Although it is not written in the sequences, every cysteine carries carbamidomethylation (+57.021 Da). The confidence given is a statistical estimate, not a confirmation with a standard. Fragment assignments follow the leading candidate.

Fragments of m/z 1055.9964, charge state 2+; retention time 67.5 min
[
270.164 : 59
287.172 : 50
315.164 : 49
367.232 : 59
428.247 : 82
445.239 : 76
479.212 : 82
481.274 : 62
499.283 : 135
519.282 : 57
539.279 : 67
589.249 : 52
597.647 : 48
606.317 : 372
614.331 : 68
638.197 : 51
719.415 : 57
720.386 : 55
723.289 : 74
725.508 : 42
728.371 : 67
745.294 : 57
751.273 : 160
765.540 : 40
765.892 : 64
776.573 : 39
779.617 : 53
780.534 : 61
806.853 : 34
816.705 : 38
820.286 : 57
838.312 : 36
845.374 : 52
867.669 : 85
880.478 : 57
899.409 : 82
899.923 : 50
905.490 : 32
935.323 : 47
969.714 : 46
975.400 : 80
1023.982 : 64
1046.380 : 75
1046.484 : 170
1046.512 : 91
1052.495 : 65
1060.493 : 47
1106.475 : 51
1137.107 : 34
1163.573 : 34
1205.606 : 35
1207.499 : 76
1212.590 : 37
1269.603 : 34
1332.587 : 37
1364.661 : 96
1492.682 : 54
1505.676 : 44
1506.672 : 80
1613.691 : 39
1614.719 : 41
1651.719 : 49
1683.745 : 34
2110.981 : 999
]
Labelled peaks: a3 = 287.172; b3 = 315.164; b4 = 428.247; y4-NH3 = 445.239; b5-H2O = 481.274; b5 = 499.283; y5 = 519.282; b6-NH3 = 539.279; y6 = 606.317; y7 = 719.415; b8 = 728.371; y16++ = 806.853; y9 = 905.490; b15 = 1505.676; b15 13C = 1506.672; y17 = 1683.745; precursor = 2110.981
Candidate: NSLLAGGDDDTM[Oxidation]SVISGISSR
Probability: 90%
Modifications: oxidation on M12
Formula: C84H143N25O36S
Monoisotopic mass: 2109.9848 Da
Share of listed intensity explained: 45%
Bonds covered: 8 of 20
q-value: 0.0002
From protein: Cohesin subunit SA (STAG2, G3X6R3)
Organism: Bos taurus
Measured neutral mass: 2109.978 Da
Order not fixed by the main ion series: N1-L3, G6-D8, D9-M12, S13-V14, G17-R21

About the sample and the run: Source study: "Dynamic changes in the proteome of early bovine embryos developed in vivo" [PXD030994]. Sample organism: Bos taurus. Embryo pools lysed, reduced, alkylated and Trypsin/LysC digested with PreOmics iST kit; one embryo-equivalent (~300 ng) on Aurora C18 nanoLC column, 120 min gradient, timsTOF Pro DDA-PASEF; spectral counting quantification. Proteolysis was carried out with trypsin. The mass spectrometer used for acquisition was timsTOF Pro.